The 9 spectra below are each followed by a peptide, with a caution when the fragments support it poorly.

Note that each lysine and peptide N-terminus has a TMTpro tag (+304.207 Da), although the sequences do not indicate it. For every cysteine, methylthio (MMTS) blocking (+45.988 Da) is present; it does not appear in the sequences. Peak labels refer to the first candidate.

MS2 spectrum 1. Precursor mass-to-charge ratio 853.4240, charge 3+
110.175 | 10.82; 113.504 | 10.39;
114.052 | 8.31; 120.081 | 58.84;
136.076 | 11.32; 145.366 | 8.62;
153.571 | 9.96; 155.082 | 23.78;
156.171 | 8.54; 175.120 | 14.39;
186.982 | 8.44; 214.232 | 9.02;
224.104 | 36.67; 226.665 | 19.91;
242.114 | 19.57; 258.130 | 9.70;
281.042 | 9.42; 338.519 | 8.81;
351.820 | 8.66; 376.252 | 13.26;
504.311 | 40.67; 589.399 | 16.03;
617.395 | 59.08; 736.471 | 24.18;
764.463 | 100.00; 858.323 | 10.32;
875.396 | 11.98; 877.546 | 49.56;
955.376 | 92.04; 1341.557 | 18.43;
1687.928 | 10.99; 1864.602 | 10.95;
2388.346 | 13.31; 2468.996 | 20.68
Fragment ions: immonium F 120.081, int PG 155.082, y1+ 175.120, int PGS-H2O 224.104, int PGS 242.114, b1+ 376.252, b3+ 504.311, a4+ 589.399, b4+ 617.395, a5+ 736.471, b5+ 764.463, y7+ 858.323, b6+ 877.546, y8+ 955.376, y12+ 1341.557
Leading candidate: AAGLFLPGSVGITDPCESGNFR
Probability: 90%
Other contenders: n/a

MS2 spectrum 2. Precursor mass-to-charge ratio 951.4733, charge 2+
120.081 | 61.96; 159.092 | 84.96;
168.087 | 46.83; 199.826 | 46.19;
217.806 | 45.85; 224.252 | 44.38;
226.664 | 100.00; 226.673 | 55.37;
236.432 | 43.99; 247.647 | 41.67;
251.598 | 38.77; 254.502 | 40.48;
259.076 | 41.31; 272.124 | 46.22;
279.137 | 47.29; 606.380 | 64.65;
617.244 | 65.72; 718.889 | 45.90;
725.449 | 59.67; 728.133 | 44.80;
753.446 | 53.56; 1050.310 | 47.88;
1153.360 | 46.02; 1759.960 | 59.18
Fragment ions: immonium F 120.081, y2+ 279.137, b3+ 606.380, a4+ 725.449, b4+ 753.446
Leading candidate: TISFIPPDGDFELM[Oxidation]
Probability: 55%
Other contenders: n/a

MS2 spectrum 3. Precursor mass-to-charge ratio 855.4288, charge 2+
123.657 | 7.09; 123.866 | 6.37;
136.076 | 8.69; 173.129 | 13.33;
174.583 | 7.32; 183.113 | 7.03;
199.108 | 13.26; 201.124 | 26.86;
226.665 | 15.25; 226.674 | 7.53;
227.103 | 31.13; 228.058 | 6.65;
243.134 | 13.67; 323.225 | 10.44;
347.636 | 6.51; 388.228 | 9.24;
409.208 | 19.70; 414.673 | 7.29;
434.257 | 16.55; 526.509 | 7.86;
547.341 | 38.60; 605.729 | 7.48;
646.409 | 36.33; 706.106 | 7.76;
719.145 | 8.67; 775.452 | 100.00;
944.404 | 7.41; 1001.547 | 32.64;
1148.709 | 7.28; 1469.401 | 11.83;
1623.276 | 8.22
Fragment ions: int LS-CO 173.129, int LS-H2O 183.113, int EP-CO 199.108, int LS 201.124, int EP 227.103, int EL 243.134, b1+ 434.257, b2+ 547.341, b3+ 646.409, b4+ 775.452, b6+ 1001.547
Leading candidate: EIVEPELSIEVC
Probability: 65%
Other contenders: n/a

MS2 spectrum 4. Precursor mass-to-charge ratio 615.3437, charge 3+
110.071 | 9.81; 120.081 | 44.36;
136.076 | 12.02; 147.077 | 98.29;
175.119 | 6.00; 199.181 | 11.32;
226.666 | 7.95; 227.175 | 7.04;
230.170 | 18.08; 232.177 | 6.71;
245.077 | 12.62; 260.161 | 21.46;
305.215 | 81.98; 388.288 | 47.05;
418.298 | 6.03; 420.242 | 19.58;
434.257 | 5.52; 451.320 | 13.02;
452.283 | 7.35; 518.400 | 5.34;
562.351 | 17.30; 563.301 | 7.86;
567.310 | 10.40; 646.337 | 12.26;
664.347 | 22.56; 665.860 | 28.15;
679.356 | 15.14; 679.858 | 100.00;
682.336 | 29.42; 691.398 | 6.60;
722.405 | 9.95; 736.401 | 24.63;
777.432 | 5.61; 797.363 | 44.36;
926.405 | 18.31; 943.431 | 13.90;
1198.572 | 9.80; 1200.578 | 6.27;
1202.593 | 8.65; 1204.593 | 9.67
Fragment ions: immonium F 120.081, y1+ 147.077, int IL-CO 199.181, int IL 227.175, int DE 245.077, y2+ 260.161, tag ion 305.215, b1+ 420.242, int EK 562.351, b2+ 567.310, b6++ 679.858, b3+ 682.336, b7++ 736.401, b4+ 797.363, b5+ 926.405
Leading candidate: DFDDEKILIQ
Probability: 99%
Other contenders: n/a

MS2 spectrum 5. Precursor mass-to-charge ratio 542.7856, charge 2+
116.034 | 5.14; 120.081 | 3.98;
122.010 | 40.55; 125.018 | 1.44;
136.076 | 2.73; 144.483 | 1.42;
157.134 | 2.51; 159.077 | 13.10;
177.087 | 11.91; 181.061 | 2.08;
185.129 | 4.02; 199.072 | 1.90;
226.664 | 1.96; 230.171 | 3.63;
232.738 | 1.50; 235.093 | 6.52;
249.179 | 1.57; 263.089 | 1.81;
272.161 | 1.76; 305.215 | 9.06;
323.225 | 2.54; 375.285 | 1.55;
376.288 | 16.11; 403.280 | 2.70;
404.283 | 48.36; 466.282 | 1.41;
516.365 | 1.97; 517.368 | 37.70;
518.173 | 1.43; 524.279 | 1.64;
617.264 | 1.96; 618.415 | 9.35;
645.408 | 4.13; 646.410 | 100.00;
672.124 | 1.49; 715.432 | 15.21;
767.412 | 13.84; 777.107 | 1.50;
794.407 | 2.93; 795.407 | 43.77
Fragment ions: int LA-CO 157.134, y2-H2O+ 159.077, y2+ 177.087, int LA 185.129, int CL-CO 235.093, int CL 263.089, y3-H2O+ 272.161, tag ion 305.215, a1+ 376.288, b1+ 404.283, b2+ 517.368, a3+ 618.415, b3+ 646.410, a4+ 767.412, b4+ 795.407
Leading candidate: VLECLAS
Probability: 90%
Other contenders: n/a

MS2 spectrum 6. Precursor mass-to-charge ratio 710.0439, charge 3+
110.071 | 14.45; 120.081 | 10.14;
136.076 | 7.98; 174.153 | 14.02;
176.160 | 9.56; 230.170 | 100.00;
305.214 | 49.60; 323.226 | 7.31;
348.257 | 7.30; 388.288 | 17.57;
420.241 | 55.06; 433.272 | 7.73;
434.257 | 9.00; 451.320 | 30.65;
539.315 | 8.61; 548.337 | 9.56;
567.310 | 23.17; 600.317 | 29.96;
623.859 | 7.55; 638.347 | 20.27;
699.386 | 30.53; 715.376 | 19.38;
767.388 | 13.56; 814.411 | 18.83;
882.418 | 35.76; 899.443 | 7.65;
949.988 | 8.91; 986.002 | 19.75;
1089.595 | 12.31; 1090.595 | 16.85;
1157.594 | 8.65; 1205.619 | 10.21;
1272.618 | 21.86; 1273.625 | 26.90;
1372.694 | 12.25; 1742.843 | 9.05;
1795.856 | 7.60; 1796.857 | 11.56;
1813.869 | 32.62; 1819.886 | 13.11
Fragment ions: immonium F 120.081, tag ion 305.214, b1+ 420.241, y1+ 451.320, a2+ 539.315, b2+ 567.310, y2+ 600.317, y5++ 623.859, b3+ 638.347, y3+ 699.386, b7++ 715.376, b4+ 767.388, y4+ 814.411, b5+ 882.418
Leading candidate: DFAEDKDVCK
Probability: 99%
Other contenders: n/a

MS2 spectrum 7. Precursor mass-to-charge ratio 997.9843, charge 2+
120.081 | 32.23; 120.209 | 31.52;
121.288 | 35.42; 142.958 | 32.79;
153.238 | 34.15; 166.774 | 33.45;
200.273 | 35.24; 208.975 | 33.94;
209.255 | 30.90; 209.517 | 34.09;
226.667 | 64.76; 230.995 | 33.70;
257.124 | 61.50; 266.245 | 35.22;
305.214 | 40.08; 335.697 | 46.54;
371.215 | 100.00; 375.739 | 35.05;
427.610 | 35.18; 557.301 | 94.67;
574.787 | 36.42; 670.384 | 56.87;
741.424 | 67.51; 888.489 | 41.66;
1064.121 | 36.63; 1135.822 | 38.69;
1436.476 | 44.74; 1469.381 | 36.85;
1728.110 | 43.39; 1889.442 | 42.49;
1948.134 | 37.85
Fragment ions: immonium F 120.081, y3-H2O+ 257.124, tag ion 305.214, b2+ 557.301, b3+ 670.384, b4+ 741.424, b5+ 888.489
Leading candidate: HDIAFVEFDNEVQAG
Probability: 80%
Other contenders: n/a

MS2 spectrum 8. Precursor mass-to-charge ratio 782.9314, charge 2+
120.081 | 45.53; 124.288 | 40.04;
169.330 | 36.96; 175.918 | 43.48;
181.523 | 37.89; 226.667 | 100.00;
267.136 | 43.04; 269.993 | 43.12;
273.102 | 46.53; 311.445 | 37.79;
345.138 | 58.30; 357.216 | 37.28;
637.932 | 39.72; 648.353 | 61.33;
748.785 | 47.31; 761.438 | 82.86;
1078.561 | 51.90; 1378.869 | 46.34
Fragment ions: b3+ 648.353, b4+ 761.438, b7+ 1078.561
Leading candidate: VDELTTDLEIL
Probability: 60%
Other contenders: n/a

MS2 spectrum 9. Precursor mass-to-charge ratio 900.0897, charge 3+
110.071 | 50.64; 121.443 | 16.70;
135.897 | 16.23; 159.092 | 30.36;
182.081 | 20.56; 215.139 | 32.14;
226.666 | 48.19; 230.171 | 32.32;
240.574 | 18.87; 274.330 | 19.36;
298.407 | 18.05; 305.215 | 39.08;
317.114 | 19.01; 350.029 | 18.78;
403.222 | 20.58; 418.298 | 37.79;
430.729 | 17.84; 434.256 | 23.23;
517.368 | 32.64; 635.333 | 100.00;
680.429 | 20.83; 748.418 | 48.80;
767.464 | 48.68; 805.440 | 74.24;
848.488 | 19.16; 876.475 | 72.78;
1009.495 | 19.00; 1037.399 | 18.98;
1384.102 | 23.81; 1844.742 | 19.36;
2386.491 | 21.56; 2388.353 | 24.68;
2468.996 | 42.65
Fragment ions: immonium H 110.071, immonium W 159.092, y2-CH4SO+ 215.139, tag ion 305.215, b1+ 434.256, b4+ 635.333, b5+ 748.418, b6+ 805.440, b7+ 876.475
Leading candidate: EGSGIGAIDSNLDWSHNFTNM[Oxidation]L
Probability: 60%
Other contenders: n/a

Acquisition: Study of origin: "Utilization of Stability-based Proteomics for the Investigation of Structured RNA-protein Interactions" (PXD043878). The sample derives from Homo sapiens. Sample conditions: strain: LNCaP; material: nuclear lysate. Digestion enzyme: trypsin. The mass spectrometer used was Orbitrap Exploris 480, with HCD as the fragmentation method.